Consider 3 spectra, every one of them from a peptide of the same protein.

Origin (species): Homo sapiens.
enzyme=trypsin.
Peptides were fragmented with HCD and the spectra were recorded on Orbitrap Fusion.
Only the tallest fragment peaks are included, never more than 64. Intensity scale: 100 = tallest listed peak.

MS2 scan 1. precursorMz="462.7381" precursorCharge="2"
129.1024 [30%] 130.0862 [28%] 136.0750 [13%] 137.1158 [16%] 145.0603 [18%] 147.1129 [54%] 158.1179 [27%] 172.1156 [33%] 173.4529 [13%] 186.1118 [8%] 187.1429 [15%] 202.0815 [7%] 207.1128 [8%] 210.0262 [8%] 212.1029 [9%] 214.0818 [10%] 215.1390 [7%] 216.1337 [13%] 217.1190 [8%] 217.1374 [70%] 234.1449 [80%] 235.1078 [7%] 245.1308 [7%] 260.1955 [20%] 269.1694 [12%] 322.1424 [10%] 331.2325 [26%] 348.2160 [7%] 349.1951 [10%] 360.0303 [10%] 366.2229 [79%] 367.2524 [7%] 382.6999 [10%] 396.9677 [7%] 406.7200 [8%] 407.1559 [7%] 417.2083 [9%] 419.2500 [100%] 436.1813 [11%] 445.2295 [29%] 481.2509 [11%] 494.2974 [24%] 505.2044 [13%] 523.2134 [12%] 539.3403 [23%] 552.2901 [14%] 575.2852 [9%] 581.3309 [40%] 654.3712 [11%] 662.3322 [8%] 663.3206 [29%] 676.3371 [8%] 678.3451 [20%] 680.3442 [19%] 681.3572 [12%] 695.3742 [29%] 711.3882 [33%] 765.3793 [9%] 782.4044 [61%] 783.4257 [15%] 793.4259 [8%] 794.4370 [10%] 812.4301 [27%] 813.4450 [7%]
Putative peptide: MLQADPNK[+8.0142]
Estimated probability: 0.99
Other contenders: nothing close
Identified fragments:
y(1)-H2O: 137.1158
a(2): 217.1374
b(2): 245.1308
y(2): 269.1694
y(3)-NH3: 349.1951
y(3): 366.2229
y(4): 481.2509
y(5): 552.2901
y(6)-H2O: 662.3322
y(6)-NH3: 663.3206
y(6): 680.3442
y(7): 793.4259

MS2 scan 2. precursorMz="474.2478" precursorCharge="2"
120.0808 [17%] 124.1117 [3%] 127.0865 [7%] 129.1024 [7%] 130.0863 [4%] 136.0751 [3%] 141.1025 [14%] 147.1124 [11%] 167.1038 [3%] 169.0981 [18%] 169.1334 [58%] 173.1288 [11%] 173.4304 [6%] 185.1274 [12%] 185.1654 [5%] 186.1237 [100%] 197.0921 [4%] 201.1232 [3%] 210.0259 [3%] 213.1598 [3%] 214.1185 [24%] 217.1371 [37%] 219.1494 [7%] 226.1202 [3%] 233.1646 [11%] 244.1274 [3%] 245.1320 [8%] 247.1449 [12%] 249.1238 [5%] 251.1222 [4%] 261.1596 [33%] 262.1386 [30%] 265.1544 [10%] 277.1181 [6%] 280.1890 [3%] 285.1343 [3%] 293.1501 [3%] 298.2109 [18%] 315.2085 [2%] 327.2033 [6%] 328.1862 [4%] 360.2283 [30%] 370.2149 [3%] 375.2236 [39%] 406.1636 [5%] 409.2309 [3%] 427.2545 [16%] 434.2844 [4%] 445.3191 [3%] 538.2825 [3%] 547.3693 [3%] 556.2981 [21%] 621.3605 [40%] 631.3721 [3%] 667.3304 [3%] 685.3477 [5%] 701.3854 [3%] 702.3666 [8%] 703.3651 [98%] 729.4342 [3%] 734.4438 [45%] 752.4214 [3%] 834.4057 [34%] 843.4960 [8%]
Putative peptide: LMFEELR[+10.0083]
Estimated probability: 0.99
Other contenders: nothing close
Identified fragments:
imm. F: 120.0808
y(1): 185.1274
a(2): 217.1371
b(2): 245.1320
y(2): 298.2109
internal-FEE: 406.1636
y(3): 427.2545
y(4)-H2O: 538.2825
y(4): 556.2981
y(5): 703.3651
y(6): 834.4057

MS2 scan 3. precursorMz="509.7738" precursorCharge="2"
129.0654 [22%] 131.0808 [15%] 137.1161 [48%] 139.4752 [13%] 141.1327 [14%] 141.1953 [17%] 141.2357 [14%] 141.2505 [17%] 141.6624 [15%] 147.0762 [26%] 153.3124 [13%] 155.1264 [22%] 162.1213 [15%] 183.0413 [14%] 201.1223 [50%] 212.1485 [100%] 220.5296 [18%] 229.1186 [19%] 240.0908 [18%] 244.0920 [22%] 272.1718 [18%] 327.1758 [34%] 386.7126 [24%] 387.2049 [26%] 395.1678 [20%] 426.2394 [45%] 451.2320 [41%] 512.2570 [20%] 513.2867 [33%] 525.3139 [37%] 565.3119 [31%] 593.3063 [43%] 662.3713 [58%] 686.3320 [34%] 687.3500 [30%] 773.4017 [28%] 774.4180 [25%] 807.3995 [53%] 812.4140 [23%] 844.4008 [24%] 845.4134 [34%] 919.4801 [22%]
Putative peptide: VEQHVVDGK[+8.0142]
Estimated probability: 0.99
Other contenders: nothing close
Identified fragments:
y(1)-H2O: 137.1161
y(1): 155.1264
a(2): 201.1223
y(2): 212.1485
b(2): 229.1186
y(3): 327.1758
y(7)-H2O²⁺: 386.7126
y(7)-NH3²⁺: 387.2049
internal-EQH: 395.1678
y(4): 426.2394
y(8)-H2O²⁺: 451.2320
y(5): 525.3139
a(5): 565.3119
b(5): 593.3063
y(6): 662.3713
y(7)-NH3: 773.4017
b(7): 807.3995
y(8): 919.4801

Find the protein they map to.
RNA-splicing ligase RtcB homolog (RTCB, Q9Y3I0).

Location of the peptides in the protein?
LMFEELR (45-51), MLQADPNK (199-206), VEQHVVDGK (358-366).

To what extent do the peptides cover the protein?
24 of 505 amino acid residues (5%).